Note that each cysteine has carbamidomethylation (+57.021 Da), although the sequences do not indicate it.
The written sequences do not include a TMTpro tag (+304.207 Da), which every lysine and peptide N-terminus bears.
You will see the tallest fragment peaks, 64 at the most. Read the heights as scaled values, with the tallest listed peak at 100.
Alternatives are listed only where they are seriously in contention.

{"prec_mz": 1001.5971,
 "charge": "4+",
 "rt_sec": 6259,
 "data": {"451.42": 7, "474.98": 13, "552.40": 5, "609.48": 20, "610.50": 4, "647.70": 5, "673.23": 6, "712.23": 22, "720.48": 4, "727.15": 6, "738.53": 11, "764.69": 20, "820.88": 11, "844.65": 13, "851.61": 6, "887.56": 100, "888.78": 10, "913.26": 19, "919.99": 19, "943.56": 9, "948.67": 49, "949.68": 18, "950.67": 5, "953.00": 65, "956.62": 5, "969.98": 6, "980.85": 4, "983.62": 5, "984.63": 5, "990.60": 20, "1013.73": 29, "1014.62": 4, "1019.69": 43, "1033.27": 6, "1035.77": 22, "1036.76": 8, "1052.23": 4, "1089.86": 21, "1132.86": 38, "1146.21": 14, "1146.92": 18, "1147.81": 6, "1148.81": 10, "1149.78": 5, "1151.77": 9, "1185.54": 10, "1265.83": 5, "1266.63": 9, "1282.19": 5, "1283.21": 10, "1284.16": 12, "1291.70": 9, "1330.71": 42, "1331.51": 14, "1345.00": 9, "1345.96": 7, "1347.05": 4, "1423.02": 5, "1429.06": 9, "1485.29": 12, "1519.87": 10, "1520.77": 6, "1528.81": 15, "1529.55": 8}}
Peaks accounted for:
- 451.42: y1
- 552.40: y2
- 609.48: y3
- 738.53: y4
- 851.61: y5
- 948.67: y6
- 474.98: y6^2
- 1035.77: y7
- 1148.81: y8
- 1345.00: y10
- 673.23: y10^2
- 1291.70: y19^2
- 647.70: b6^2
- 1423.02: b7
- 712.23: b7^2
- 1089.86: b11^2
- 1146.21: b12^2
- 820.88: b14^3
- 844.65: b15^3
- 1330.71: b16^2
- 887.56: b16^3
- 919.99: b17^3
- 953.00: b18^3
- 1485.29: b19^2
- 990.60: b19^3
- 1528.81: b20^2
- 1019.69: b20^3
- 1151.77: b24^3
- 720.48: y4-H2O
- 610.50: y3 isotope
- 949.68: y6 isotope
- 1036.76: y7 isotope
- 1149.78: y8 isotope
- 1345.96: y10 isotope
Likeliest peptide: TLVNKEEPPKELPAAEPVLSPLEGTK
Estimated confidence: confident
Next best: none close
Modifications: only the fixed ones
Molecular formula: C157[13C]28H308N34[15N]8O53
Monoisotopic mass: 4002.3399 Da
Explained intensity: 68%
Cleavages seen: 16 of 25
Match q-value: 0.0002
Source protein: Polymerase delta-interacting protein 3 (POLDIP3, Q9BY77)
Location: 256-281
Neutral mass: 4002.359 Da
Order taken from the database: T1-E6, P8-E11, P13-A14

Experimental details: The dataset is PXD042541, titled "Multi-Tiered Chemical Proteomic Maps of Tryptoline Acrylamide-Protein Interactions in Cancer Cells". In terms of species, the sample is from Homo sapiens. The sample: strain: Ramos; material: cells. Protease used: trypsin. Frag. method: CID. Fragments were measured at unit resolution, so match them within 0.5 m/z.